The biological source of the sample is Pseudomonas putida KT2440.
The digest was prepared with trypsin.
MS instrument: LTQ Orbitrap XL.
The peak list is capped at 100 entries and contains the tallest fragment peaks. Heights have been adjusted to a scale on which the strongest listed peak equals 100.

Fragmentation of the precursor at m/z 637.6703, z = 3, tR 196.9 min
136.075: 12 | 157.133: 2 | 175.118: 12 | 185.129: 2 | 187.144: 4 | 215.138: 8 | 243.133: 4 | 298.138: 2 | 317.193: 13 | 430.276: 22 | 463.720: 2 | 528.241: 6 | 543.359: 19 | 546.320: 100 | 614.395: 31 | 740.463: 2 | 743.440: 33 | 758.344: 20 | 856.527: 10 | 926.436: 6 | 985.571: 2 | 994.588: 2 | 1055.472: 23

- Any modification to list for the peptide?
  No modifications to list.

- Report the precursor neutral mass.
  M = (m/z − 1.00728) × 3 = 1909.989 Da.

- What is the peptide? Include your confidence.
  1. YTHALGDPAEIEAILAAR	0.99

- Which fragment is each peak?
  m/z 136.075: immonium Y
m/z 157.133: int. AL-CO
m/z 175.118: y1
m/z 185.129: int. AL
m/z 215.138: int. EI-CO
m/z 243.133: int. EI
m/z 298.138: int. PAE
m/z 317.193: y3
m/z 430.276: y4
m/z 463.720: b9(2+)
m/z 528.241: b10(2+)
m/z 543.359: y5
m/z 614.395: y6
m/z 743.440: y7
m/z 758.344: b7
m/z 856.527: y8
m/z 926.436: b9
m/z 985.571: y9
m/z 1055.472: b10